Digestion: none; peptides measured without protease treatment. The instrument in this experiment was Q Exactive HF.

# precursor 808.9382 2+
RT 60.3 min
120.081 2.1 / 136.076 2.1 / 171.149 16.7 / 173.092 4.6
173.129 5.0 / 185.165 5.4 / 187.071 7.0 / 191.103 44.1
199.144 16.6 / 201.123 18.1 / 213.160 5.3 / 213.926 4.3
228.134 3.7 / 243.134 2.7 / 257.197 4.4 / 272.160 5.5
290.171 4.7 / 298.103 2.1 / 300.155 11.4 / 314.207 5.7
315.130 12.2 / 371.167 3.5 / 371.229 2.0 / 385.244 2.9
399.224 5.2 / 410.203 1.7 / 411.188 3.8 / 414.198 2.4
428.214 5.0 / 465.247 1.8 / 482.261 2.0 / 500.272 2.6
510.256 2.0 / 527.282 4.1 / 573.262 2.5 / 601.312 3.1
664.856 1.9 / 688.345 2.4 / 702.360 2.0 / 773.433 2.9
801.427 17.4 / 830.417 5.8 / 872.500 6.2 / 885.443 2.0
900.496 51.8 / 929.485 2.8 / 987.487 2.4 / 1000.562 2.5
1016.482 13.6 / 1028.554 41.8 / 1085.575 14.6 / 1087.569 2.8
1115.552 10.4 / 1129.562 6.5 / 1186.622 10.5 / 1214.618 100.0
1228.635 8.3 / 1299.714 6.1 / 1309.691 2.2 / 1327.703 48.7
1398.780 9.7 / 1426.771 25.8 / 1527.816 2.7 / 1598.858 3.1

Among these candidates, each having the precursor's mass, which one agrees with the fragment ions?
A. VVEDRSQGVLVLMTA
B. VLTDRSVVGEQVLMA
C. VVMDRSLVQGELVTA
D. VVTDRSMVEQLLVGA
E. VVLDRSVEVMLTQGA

C, namely VVMDRSLVQGELVTA. Count of matched b and y ions: 4 for A, 3 for B, 13 for C, 2 for D and 2 for E.

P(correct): 99%
Marked peaks: b11 1214.618 | b8 900.496 | b12 1327.703 | y2 191.103 | b9 1028.554 | b13 1426.771 | internal SL 201.123 | b7 801.427 | a2 171.149 | b2 199.144 | b10 1085.575 | internal QGE 315.130 | internal GEL 300.155 | a11 1186.622 | a13 1398.780 | internal GE 187.071 | a8 872.500 | a12 1299.714 | internal LVT 314.207 | y3-H2O 272.160 | internal LV-CO 185.165 | internal LV 213.160 | internal GELV 399.224 | internal SL-CO 173.129 | internal QGEL 428.214 | y3 290.171 | y2-H2O 173.092 | internal VQ 228.134 | b5 601.312 | a7 773.433 | y4-H2O 385.244 | internal EL 243.134 | b14 1527.816 | a9 1000.562 | internal VQGE 414.198 | b6 688.345 | b12-H2O 1309.691